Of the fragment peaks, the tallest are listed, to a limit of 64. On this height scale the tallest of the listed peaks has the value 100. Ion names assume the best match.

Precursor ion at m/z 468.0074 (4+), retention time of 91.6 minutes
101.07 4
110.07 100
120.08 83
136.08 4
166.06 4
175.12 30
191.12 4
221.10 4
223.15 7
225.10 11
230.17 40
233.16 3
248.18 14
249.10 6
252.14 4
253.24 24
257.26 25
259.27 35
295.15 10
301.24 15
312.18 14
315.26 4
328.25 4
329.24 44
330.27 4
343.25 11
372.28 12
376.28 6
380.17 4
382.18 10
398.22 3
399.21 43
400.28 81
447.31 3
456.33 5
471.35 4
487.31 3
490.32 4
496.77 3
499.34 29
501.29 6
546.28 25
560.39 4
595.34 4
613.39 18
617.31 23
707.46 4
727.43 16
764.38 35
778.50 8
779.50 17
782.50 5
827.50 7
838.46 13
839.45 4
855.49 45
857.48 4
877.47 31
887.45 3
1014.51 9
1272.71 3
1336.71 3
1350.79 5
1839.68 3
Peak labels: 175.12 [y1], 312.18 [y2], 399.21 [y3], 546.28 [y4], 617.31 [y5], 764.38 [y6], 877.47 [y7], 329.24 [b1], 400.28 [b2], 499.34 [b3], 613.39 [b4], 727.43 [b5], 855.49 [b6], 496.77 [b7^2+], 295.15 [y2-17], 382.18 [y3-17], 838.46 [b6-17], 301.24 [a1], 372.28 [a2], 471.35 [a3], 827.50 [a6], 225.10 [int SH], 380.17 [int NQH], 398.22 [int HLF], 101.07 [Q immonium], 110.07 [H immonium], 120.08 [F immonium], 230.17 [intact tag]
Candidate peptides:
- [TMT6plex]-VAVNNQHLFAFSHR	99%
Monoisotopic mass: 1868.0008 Da
Precursor mass error: -0.2 ppm
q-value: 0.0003
Precursor neutral mass: 1868.000 Da

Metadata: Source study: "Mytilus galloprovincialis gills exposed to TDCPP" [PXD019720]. Species of origin: Mytilus galloprovincialis. The sample: run type: fraction series; material: gills; mixed conditions: control, solvent control (acetone) and TDCPP 10 µg/L at 7 and 28 days; extract: high pH reversed-phase peptide fraction; fraction: fraction 8. Digestion was done with trypsin. The data come from LTQ Orbitrap Elite.